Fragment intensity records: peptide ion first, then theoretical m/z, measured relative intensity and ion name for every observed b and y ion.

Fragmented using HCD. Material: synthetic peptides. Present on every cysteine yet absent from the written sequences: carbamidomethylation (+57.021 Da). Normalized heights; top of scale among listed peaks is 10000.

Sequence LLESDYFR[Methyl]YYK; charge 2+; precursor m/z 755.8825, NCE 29
147.1128[1400] y1; 227.1754[7300] b2; 310.1761[1200] y2; 356.2180[1400] b3;
443.2500[200] b4; 473.2395[700] y3; 477.2476[400] y6++; 519.7664[500] b8++;
558.2770[600] b5; 578.2771[1801] y8++; 601.2980[400] b9++; 642.7984[6299] y9++;
699.3405[5200] y10++; 790.4246[2000] y5; 953.4880[3799] y6; 1038.5255[600] b8;
1068.5149[2400] y7; 1155.5470[7700] y8; 1201.5887[1200] b9; 1284.5895[10000] y9;
1364.6521[1200] b10; 1397.6736[900] y10

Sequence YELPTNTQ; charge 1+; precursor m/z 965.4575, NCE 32
147.0764[1200] y1; 248.1241[1100] y2; 293.1132[4399] b2; 362.1670[1400] y3;
406.1973[1300] b3; 463.2147[600] y4; 560.2675[10000] y5; 673.3515[2000] y6;
819.3883[300] b7

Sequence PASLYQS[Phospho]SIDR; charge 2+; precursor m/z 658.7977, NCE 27
169.0972[8501] b2; 175.1190[3701] y1; 256.1292[8901] b3; 290.1459[1899] y2;
369.2133[4600] b4; 403.2299[1300] y3; 532.2766[2300] b5; 657.2604[2500] y5;
660.3351[2300] b6; 785.3189[1400] y6; 948.3823[10000] y7; 1061.4663[2600] y8;
1148.4983[9102] y9; 1219.5354[3201] y10

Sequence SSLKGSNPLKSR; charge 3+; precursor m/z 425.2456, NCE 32
175.0713[1300] b2; 175.1190[1500] y1; 195.6266[100] y3++; 262.1510[2600] y2;
300.6950[3899] y5++; 337.6770[200] b7++; 357.7165[400] y6++; 390.2459[10000] y3;
401.2325[300] y7++; 416.2504[200] b4; 429.7432[3701] y8++; 473.2718[300] b5;
493.7907[5898] y9++; 503.3300[3201] y4; 550.3328[1100] y10++; 560.3038[600] b6;
593.8488[400] y11++; 600.3828[4199] y5; 674.3468[5400] b7; 714.4257[400] y6;
801.4577[400] y7; 858.4792[2300] y8; 986.5742[100] y9

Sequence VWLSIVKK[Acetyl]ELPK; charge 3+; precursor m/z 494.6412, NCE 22
244.1656[200] y2; 286.1550[1801] b2; 399.2391[200] b3; 442.2842[100] y7++;
498.8157[200] b8++; 542.3422[1600] y9++; 598.8843[10000] y10++; 656.3978[100] y5;
691.9240[3999] y11++

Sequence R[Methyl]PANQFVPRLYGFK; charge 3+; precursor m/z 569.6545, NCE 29
147.1128[2900] y1; 291.1613[1400] b5++; 294.1812[400] y2; 364.6956[1100] b6++;
414.2298[1000] b7++; 440.7556[900] y7++; 453.2568[300] b4; 540.8067[400] b9++;
581.3154[3401] b5; 678.8804[1000] b11++; 707.3911[5298] b12++; 720.3933[300] y12++;
728.3839[2800] b6; 768.9197[500] y13++; 780.9254[10000] b13++; 827.4523[400] b7;
880.5040[4900] y7; 979.5724[400] y8

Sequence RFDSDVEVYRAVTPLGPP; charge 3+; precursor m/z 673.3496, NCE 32
116.0706[1100] y1; 213.1234[6001] y2; 270.1448[1700] y3; 419.2037[600] b3;
480.2816[200] y5; 581.3293[300] y6; 621.2627[700] b5; 634.3069[500] b10++;
669.8255[400] b11++; 719.3597[1100] b12++; 720.3311[300] b6; 769.8835[1600] b13++;
818.4099[600] b14++; 849.3737[300] b7; 874.9520[3401] b15++; 903.4626[10000] b16++;
948.4421[200] b8

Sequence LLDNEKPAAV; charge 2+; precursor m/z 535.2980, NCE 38
118.0863[3562] y1; 189.1234[2644] y2; 227.1754[4368] b2; 260.1605[575] y3;
342.2024[1149] b3; 357.2133[10000] y4; 456.2453[345] b4; 485.3082[4023] y5;
585.2878[920] b5; 614.3508[920] y6; 713.3828[230] b6; 728.3937[1379] y7;
843.4207[3794] y8; 881.4727[230] b8; 952.5098[230] b9; 956.5048[690] y9

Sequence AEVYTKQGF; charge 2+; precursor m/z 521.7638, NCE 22
166.0863[1300] y1; 201.0870[9102] b2; 223.1077[900] y2; 300.1554[4399] b3;
351.1663[400] y3; 372.1898[200] y6++; 410.7136[100] b7++; 421.7240[3101] y7++;
439.2243[300] b8++; 463.2187[700] b4; 479.2613[1500] y4; 486.2453[500] y8++;
564.2664[400] b5; 580.3090[4299] y5; 692.3614[300] b6; 743.3723[10000] y6;
820.4199[900] b7; 842.4407[7900] y7; 877.4414[900] b8; 971.4833[200] y8

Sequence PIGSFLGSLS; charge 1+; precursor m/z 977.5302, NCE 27
211.1441[1500] b2; 219.1339[200] y2; 268.1656[2600] b3; 306.1660[200] y3;
355.1976[3401] b4; 363.1874[400] y4; 476.2715[1300] y5; 502.2660[7500] b5;
615.3501[10000] b6; 623.3399[1400] y6; 672.3715[2800] b7; 710.3719[400] y7;
759.4036[5200] b8; 767.3934[1300] y8; 872.4876[5200] b9; 880.4775[700] y9

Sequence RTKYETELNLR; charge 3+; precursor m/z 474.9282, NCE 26
175.1190[1200] y1; 258.1561[500] b2; 275.1608[1100] b4++; 288.2030[900] y2;
339.6821[3501] b5++; 373.2138[1400] y6++; 386.2510[2000] b3; 390.2060[2500] b6++;
402.2459[5000] y3; 454.7273[2900] b7++; 511.2693[1000] b8++; 515.3300[10000] y4;
549.3143[1200] b4; 568.2908[500] b9++; 583.3142[300] y9++; 624.8328[400] b10++;
633.8381[400] y10++; 644.3726[7100] y5; 678.3569[2500] b5; 745.4203[8901] y6;
779.4046[400] b6; 874.4629[1801] y7; 908.4472[700] b7; 1037.5262[400] y8;
1135.5742[200] b9

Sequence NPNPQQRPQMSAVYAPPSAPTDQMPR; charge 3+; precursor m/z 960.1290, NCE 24
212.1030[793] b2; 272.1717[159] y2; 326.1459[317] b3; 531.2708[317] y4;
550.2637[317] y10++; 598.7900[10000] y11++; 634.3086[476] y12++; 675.3226[1270] b12++;
715.8403[159] y13++; 724.8568[1587] b13++; 806.3884[2222] b14++; 841.9070[4285] b15++;
844.3982[793] y7; 890.4334[317] b16++; 915.4353[317] y8; 1002.4673[317] y9;
1099.5200[1270] y10; 1100.5355[793] y20++; 1196.5729[6982] y11; 1267.6100[952] y12;
1277.1205[793] y23++; 1278.6008[317] b11; 1430.6732[635] y13; 1448.7063[317] b13;
1611.7697[317] b14; 1682.8068[1904] b15

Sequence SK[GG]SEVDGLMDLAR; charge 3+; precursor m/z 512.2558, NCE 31
175.1190[900] y1; 246.1561[600] y2; 303.1574[900] y5++; 330.1772[600] b2;
359.2401[2800] y3; 359.6995[100] y6++; 380.6772[200] b6++; 474.2671[7500] y4;
546.2518[800] b4; 605.3076[10000] y5; 645.3203[800] b5; 718.3916[500] y6;
760.3472[300] b6; 775.4131[1100] y7; 817.3687[3301] b7; 890.4400[900] y8;
930.4527[1700] b8

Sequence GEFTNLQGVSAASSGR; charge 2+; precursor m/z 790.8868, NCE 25
175.1190[200] y1; 187.0713[400] b2; 232.1404[400] y2; 319.1725[700] y3;
334.1397[700] b3; 406.2045[1600] y4; 435.1874[1100] b4; 477.2416[1200] y5;
516.7753[200] y11++; 548.2787[1300] y6; 549.2303[600] b5; 573.7968[100] y12++;
624.3206[500] y13++; 635.3107[6699] y7; 662.3144[2000] b6; 697.8548[1100] y14++;
734.3792[1400] y8; 762.3761[100] y15++; 790.3730[1801] b7; 791.4006[10000] y9;
847.3945[200] b8; 919.4592[7998] y10; 946.4629[900] b9; 1032.5432[2900] y11;
1146.5862[2300] y12; 1175.5691[100] b12; 1247.6339[1000] y13; 1262.6012[100] b13;
1394.7023[200] y14